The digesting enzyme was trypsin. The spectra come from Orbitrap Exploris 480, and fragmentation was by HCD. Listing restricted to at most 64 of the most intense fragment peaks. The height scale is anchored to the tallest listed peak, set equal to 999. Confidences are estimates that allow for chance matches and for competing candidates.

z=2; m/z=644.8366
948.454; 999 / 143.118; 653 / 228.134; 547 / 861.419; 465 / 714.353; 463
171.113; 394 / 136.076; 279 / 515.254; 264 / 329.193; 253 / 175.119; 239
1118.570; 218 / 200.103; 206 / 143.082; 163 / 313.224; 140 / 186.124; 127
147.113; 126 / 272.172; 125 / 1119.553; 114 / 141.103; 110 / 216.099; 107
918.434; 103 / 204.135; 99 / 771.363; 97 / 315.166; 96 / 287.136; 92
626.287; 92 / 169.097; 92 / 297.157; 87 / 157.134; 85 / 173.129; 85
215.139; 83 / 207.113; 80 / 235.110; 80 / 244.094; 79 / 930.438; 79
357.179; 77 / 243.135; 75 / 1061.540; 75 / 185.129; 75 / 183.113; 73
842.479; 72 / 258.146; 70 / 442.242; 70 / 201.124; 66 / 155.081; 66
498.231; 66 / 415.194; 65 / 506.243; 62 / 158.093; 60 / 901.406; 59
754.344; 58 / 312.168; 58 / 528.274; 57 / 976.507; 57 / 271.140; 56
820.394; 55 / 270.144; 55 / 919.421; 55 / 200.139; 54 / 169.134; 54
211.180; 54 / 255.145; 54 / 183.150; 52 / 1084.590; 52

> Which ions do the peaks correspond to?
  175.119 y1 +R
  272.172 y2 +P
  329.193 y3 +G
  515.254 y5 +GE
  714.353 y7 +AQ
  861.419 y8 +F
  948.454 y9 +S
  1061.540 y10 +L
  171.113 b2 +GL
  228.134 b3 +G
  158.093 y1-NH3
  255.145 y2-NH3
  312.168 y3-NH3
  498.231 y5-NH3
  626.287 y6-NH3
  930.438 y9-H2O
  143.118 a2
  200.139 a3
  155.081 internal-GP
  173.129 internal-LS-CO
  183.113 internal-LS-H2O
  200.103 internal-AQ
  201.124 internal-LS
  207.113 internal-SF-CO
  235.110 internal-SF
  244.094 internal-GEG
  258.146 internal-GLS

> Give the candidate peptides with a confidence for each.
* GLGLSFAQGEGPR, probability 0.99